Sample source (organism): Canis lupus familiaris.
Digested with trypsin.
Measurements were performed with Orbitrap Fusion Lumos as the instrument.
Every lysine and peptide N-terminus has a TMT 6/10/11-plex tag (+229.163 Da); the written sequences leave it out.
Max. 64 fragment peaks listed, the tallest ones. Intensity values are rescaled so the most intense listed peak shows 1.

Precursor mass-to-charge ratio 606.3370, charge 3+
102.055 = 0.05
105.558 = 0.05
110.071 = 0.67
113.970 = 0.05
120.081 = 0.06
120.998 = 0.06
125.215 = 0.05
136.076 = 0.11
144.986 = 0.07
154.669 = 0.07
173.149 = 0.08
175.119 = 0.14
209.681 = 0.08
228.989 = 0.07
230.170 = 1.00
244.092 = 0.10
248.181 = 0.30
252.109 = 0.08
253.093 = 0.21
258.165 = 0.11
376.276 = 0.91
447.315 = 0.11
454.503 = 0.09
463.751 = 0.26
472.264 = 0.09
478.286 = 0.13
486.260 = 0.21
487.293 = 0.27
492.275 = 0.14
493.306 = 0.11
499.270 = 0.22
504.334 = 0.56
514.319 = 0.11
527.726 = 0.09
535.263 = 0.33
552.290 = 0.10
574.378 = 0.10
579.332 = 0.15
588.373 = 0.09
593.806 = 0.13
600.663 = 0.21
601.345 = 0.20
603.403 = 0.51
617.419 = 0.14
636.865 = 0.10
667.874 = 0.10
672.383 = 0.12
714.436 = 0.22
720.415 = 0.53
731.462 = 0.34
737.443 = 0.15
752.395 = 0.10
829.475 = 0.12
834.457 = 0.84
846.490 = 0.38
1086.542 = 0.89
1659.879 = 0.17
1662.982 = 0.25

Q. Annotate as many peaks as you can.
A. y_1 (376.276), y_2 (504.334), y_3 (603.403), y_4 (731.462), y_5 (846.490), y_6(2+) (492.275), b_2 (478.286), b_4 (720.415), b_5 (834.457), b_6(2+) (486.260), b_7 (1086.542), y_4-NH3 (714.436), b_7-NH3(2+) (535.263), a_3 (579.332), prec-NH3(3+) (600.663), int(DQ) (244.092), int(NH) (252.109), int(HD) (253.093), imm(E) (102.055), imm(H) (110.071), imm(F) (120.081), cleaved tag (230.170)

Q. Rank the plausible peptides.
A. FTELNHDQVQK (0.99)

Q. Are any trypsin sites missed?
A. None.

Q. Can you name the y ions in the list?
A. y1, y2, y3, y4, y5 and y6.

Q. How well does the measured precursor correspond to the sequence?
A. Error in ppm: +0.4 (calculated m/z 606.3368).